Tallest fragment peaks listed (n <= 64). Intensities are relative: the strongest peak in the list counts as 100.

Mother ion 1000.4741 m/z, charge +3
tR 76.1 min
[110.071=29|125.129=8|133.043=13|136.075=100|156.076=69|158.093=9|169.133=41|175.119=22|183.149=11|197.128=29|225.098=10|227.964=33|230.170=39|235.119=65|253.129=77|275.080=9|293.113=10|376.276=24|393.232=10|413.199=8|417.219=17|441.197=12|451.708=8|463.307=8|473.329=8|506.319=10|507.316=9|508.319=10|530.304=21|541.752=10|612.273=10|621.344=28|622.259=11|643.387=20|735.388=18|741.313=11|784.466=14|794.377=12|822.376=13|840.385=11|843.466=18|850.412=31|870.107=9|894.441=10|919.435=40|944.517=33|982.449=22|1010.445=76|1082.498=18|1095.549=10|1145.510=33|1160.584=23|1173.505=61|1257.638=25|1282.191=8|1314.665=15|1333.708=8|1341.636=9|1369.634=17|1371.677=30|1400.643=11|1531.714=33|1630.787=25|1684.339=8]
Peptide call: [TMT6plex]-YLDNDC[Carbamidomethyl]YPVVC[Carbamidomethyl]GGPSETAELLNQR (confidence 0.99)
Mods: a TMT 6/10/11-plex tag on the N-terminus, carbamidomethylation on C6 and carbamidomethylation on C11; Formula: C125[13C]4H200N33[15N]O44S2; Share of listed intensity explained: 58%; Bond coverage: 19 of 23
Peak identities: y1 = 175.119; y3 = 417.219; y4 = 530.304; y5 = 643.387; y7 = 843.466; y8 = 944.517; y10 = 1160.584; y11 = 1257.638; y12 = 1314.665; y13 = 1371.677; y14 = 1531.714; y15 = 1630.787; b1 = 393.232; b2 = 506.319; b3 = 621.344; b4 = 735.388; b5 = 850.412; b6 = 1010.445; b7 = 1173.505; b9 = 1369.634; y1-NH3 = 158.093; a6 = 982.449; a7 = 1145.510; a9 = 1341.636; PV-CO internal = 169.133; PV internal = 197.128; C[Carbamidomethyl]GG internal = 275.080; immonium C(cam) = 133.043; immonium Y = 136.075; cleaved tag = 230.170

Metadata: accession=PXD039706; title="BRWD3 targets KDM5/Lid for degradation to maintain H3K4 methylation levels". The biological material was derived from Drosophila melanogaster. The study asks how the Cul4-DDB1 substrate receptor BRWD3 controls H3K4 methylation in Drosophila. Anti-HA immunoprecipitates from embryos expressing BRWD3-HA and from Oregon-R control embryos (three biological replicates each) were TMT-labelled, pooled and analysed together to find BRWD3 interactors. 18-24 h embryos lysed in NP40 buffer; anti-HA magnetic bead IP; methanol/chloroform precipitation, trypsin digestion, TMT10plex labelling, pooled; MudPIT (C18/SCX) nanoLC-MS/MS with data-dependent HCD on Orbitrap. Protease: trypsin. Instrument: Orbitrap Fusion, HCD.